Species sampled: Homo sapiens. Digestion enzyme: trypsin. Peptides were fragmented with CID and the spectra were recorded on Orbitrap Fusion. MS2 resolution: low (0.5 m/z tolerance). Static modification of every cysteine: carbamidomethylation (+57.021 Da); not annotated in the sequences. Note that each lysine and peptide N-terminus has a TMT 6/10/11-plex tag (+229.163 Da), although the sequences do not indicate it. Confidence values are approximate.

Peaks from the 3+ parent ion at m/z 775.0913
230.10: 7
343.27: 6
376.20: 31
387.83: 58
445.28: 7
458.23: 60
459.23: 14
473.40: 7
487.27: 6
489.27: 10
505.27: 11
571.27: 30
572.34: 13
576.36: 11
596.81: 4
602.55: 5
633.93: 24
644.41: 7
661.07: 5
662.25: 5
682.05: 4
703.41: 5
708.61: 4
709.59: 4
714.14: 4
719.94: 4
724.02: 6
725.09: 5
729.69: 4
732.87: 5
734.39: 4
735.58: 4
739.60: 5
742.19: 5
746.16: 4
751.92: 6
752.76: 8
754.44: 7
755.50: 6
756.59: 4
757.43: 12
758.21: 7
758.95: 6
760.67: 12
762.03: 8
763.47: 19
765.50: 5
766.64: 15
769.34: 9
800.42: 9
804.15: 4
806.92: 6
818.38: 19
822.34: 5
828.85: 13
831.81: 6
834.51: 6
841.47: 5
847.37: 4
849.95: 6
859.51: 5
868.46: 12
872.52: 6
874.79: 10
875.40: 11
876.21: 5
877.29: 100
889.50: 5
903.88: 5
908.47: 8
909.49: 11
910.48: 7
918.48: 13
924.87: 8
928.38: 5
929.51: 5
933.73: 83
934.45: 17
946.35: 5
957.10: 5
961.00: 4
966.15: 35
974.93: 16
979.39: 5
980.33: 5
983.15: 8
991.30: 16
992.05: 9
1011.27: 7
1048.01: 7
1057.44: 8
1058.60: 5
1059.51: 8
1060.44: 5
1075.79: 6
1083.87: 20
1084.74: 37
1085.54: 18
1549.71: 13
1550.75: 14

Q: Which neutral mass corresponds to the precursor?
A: Multiplying (m/z − 1.00728) by 3 gives a neutral mass of 2322.252 Da.

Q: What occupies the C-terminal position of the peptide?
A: Lysine (K).

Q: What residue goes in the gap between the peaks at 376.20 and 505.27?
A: The gap is 129.07, which matches glutamate (E), residue mass 129.04.

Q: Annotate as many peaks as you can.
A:
  343.27 b1
  376.20 y1
  387.83 y4²⁺
  458.23 b2
  459.23 b2+i
  487.27 y2-H2O
  505.27 y2
  571.27 b3
  572.34 b3+i
  633.93 y8²⁺
  757.43 y4-NH3
  765.50 b5
  769.34 precursor-H2O³⁺
  828.85 y11²⁺
  872.52 y5-NH3
  877.29 y12²⁺
  889.50 y5
  928.38 b6
  933.73 y13²⁺
  974.93 b14²⁺
  991.30 y14²⁺
  1057.44 b7
  1058.60 b7+i
  1549.71 b11
  1550.75 b11+i

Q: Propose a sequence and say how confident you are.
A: LDLPPYETFEDLREK
Reliability: 0.99

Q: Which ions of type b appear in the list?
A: b1, b2, b3, b5, b6, b7, b11 and b14.

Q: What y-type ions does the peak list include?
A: y1, y2, y4, y5, y8, y11, y12, y13 and y14.

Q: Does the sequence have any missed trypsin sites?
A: 1 (after R13).

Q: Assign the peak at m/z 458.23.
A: At m/z 458.23 the ion is b2, which denotes the first 2 residues (LD), charge 1+.